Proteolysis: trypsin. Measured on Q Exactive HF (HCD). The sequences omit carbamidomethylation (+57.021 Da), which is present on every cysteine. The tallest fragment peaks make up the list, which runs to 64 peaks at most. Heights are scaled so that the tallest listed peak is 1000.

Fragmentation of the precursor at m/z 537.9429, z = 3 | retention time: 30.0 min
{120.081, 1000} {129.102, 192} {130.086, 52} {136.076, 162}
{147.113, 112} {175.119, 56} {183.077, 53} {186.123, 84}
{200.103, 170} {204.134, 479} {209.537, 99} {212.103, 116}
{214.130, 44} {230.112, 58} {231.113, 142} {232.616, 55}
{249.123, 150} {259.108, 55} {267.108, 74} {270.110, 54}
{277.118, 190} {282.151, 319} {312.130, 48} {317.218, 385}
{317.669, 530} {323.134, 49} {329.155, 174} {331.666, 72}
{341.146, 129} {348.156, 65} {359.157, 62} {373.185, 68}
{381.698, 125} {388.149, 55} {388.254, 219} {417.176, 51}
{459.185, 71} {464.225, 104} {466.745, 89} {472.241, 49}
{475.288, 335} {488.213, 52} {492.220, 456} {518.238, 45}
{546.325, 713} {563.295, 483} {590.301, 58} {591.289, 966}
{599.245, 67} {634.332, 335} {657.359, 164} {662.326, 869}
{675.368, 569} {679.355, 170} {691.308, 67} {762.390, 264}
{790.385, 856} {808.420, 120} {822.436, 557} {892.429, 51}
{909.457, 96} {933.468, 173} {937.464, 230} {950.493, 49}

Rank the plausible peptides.
* GRDYVAQFEASALGK (0.99)

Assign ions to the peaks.
120.081 → imm F
129.102 → y1-18
130.086 → y1-17
136.076 → imm Y
147.113 → y1
186.123 → y2-18
200.103 → int AQ
204.134 → y2
212.103 → int ASA-18
214.130 → b2
230.112 → int ASA
249.123 → int FE-28
259.108 → int FE-18
277.118 → int FE
312.130 → b3-17
317.218 → y3
329.155 → b3
331.666 → b6^2
348.156 → int FEA
359.157 → int EASA
388.254 → y4
464.225 → a4
466.745 → y9-18^2
475.288 → y5
492.220 → b4
546.325 → y6
563.295 → a5
591.289 → b5
634.332 → a6
657.359 → y7-18
662.326 → b6
675.368 → y7
762.390 → a7
790.385 → b7
822.436 → y8
933.468 → y9-17
950.493 → y9